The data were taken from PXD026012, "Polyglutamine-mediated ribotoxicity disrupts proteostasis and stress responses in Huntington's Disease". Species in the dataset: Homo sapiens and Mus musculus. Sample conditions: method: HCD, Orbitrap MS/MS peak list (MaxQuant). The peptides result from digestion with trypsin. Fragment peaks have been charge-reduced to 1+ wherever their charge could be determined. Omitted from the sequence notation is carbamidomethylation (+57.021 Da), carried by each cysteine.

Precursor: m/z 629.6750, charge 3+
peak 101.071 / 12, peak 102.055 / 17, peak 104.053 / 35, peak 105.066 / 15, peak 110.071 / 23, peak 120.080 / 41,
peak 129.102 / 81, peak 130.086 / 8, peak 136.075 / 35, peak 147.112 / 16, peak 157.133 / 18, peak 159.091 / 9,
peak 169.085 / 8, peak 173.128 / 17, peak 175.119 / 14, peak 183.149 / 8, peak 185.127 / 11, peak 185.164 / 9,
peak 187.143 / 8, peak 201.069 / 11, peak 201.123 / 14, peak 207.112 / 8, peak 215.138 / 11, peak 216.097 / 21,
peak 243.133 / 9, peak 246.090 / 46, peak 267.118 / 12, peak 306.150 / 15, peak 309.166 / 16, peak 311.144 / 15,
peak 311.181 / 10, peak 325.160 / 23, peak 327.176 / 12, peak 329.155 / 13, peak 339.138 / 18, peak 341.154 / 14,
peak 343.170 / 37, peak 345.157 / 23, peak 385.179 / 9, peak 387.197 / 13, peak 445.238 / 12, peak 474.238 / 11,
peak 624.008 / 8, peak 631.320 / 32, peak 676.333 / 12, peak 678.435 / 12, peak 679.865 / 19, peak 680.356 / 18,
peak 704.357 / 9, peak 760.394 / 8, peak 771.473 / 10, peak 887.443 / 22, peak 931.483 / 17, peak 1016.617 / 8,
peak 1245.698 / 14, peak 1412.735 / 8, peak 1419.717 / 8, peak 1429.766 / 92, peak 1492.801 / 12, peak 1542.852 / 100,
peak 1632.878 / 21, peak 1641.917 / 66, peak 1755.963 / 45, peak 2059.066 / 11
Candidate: MNVLADALKSINNAEKR
Conf.: very high, 99%
Mods: none
Chemical formula: C79H139N25O26S
Monoisotopic mass: 1886.0044 Da
Precursor mass error: -0.6 ppm
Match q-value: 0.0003
Organism: Homo sapiens
Precursor neutral mass: 1886.003 Da
Residues the ladder does not order: D6-K9, S10-K16
Peaks accounted for:
peak 101.071 / 12 [n/a], peak 102.055 / 17 [E immonium], peak 104.053 / 35 [M immonium], peak 105.066 / 15 [n/a], peak 110.071 / 23 [n/a], peak 120.080 / 41 [n/a],
peak 129.102 / 81 [n/a], peak 130.086 / 8 [n/a], peak 136.075 / 35 [n/a], peak 147.112 / 16 [n/a], peak 157.133 / 18 [n/a], peak 159.091 / 9 [n/a],
peak 169.085 / 8 [n/a], peak 173.128 / 17 [n/a], peak 175.119 / 14 [y1], peak 183.149 / 8 [n/a], peak 185.127 / 11 [n/a], peak 185.164 / 9 [n/a],
peak 187.143 / 8 [n/a], peak 201.069 / 11 [n/a], peak 201.123 / 14 [n/a], peak 207.112 / 8 [n/a], peak 215.138 / 11 [n/a], peak 216.097 / 21 [n/a],
peak 243.133 / 9 [n/a], peak 246.090 / 46 [b2], peak 267.118 / 12 [n/a], peak 306.150 / 15 [n/a], peak 309.166 / 16 [n/a], peak 311.144 / 15 [n/a],
peak 311.181 / 10 [n/a], peak 325.160 / 23 [n/a], peak 327.176 / 12 [n/a], peak 329.155 / 13 [n/a], peak 339.138 / 18 [n/a], peak 341.154 / 14 [n/a],
peak 343.170 / 37 [n/a], peak 345.157 / 23 [b3], peak 385.179 / 9 [n/a], peak 387.197 / 13 [n/a], peak 445.238 / 12 [n/a], peak 474.238 / 11 [n/a],
peak 624.008 / 8 [n/a], peak 631.320 / 32 [n/a], peak 676.333 / 12 [n/a], peak 678.435 / 12 [n/a], peak 679.865 / 19 [y12^2], peak 680.356 / 18 [n/a],
peak 704.357 / 9 [n/a], peak 760.394 / 8 [n/a], peak 771.473 / 10 [n/a], peak 887.443 / 22 [n/a], peak 931.483 / 17 [y8], peak 1016.617 / 8 [n/a],
peak 1245.698 / 14 [n/a], peak 1412.735 / 8 [y13-NH3], peak 1419.717 / 8 [n/a], peak 1429.766 / 92 [y13], peak 1492.801 / 12 [n/a], peak 1542.852 / 100 [y14],
peak 1632.878 / 21 [n/a], peak 1641.917 / 66 [y15], peak 1755.963 / 45 [y16], peak 2059.066 / 11 [n/a]